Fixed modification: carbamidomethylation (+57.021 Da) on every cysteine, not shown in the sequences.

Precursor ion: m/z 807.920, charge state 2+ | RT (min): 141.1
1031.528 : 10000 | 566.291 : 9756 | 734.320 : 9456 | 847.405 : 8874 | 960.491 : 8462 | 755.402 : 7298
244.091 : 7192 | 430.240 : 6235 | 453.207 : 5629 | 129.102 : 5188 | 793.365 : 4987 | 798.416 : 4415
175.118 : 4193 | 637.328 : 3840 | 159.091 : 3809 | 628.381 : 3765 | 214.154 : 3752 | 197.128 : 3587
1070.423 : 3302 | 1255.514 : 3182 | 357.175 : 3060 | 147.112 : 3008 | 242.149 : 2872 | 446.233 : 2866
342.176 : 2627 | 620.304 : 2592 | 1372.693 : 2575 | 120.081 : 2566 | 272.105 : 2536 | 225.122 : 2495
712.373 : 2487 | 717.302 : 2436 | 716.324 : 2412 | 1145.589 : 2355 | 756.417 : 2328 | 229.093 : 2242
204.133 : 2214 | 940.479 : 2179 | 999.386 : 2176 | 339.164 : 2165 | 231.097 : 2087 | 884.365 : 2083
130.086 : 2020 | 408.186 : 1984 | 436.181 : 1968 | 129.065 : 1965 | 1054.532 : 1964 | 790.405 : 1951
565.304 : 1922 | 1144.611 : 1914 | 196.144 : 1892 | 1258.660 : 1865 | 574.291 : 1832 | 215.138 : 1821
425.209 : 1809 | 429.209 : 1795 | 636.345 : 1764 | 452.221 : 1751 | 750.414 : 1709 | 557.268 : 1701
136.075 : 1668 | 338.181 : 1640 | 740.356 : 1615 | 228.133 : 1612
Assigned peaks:
129.102 → y1-H2O
130.086 → y1-NH3
147.112 → y1
204.133 → y2
214.154 → a2
225.122 → b2-NH3
228.133 → internal-LN
229.093 → internal-NN
242.149 → b2
338.181 → b3-H2O
339.164 → b3-NH3
342.176 → internal-LNN
429.209 → y4-NH3
446.233 → y4
452.221 → b4-H2O
453.207 → b4-NH3
557.268 → y5-NH3
565.304 → b5-H2O
566.291 → b5-NH3
574.291 → y5
636.345 → b6-H2O
637.328 → b6-NH3
717.302 → y6-NH3
734.320 → y6
750.414 → b7-NH3
798.416 → parent-H2O^2+
847.405 → y7
960.491 → y8
1031.528 → y9
1144.611 → y10
1258.660 → y11
1372.693 → y12
Candidate sequences:
  QLNNLALLCQNQGK with an M+1 precursor [90%]
Modifications: only the fixed ones
Backbone bonds with an ion: 11 of 13

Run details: Sample: Homo sapiens. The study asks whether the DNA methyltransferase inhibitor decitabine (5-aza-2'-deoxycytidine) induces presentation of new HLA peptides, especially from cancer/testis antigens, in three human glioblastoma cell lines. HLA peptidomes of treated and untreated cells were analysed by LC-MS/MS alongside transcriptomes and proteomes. Recorded for this sample: material: glioblastoma cell line cells. The fragments were produced by HCD.